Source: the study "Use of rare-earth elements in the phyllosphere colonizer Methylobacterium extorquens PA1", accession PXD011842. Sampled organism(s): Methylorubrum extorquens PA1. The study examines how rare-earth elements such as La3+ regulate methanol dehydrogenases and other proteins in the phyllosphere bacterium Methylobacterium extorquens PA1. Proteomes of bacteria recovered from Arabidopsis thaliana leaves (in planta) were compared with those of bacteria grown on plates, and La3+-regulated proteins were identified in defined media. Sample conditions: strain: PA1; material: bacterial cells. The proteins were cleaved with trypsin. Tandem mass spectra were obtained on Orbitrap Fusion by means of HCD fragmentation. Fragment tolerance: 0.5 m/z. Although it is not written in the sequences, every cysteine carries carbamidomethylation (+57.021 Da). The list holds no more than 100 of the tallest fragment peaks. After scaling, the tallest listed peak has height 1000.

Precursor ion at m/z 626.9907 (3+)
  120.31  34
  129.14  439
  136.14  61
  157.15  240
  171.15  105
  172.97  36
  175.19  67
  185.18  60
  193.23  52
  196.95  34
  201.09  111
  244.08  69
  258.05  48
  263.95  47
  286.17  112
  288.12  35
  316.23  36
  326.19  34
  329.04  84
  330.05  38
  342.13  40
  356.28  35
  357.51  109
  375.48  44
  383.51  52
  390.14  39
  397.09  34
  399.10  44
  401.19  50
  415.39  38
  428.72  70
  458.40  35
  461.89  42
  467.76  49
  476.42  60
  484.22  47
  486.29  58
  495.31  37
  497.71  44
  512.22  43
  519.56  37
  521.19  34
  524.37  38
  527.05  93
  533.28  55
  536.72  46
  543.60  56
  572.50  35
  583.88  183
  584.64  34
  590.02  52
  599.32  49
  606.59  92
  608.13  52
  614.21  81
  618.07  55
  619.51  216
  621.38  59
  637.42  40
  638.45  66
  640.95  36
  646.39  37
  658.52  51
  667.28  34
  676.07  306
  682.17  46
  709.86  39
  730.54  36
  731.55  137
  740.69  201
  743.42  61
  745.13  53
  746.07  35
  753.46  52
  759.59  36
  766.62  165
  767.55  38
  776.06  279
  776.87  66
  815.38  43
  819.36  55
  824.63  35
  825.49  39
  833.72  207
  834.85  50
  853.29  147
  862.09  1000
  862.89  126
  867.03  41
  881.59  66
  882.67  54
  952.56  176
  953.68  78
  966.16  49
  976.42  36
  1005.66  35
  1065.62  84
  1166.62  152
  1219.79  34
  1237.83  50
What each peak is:
  175.19 y1
  638.45 y5
  881.59 y7
  952.56 y8
  1065.62 y9
  1166.62 y10
  583.88 y10++
  619.51 y11++
  676.07 y12++
  740.69 y13++
  776.06 y14++
  833.72 y15++
  862.09 y16++
  157.15 b1
  329.04 b3
  357.51 b7++
  731.55 y13-H2O++
  129.14 a1
  853.29 b16++ or y16-H2O++
  953.68 y8 isotope
First choice: [Carbamyl]-LGDAELATLADKFTQSR
Estimated confidence: good, 85%
Modifications: carbamylation on the N-terminus
Molecular formula: C80H131N23O29
Cleavages seen: 12 of 16
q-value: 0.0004
Measured neutral mass: 1877.950 Da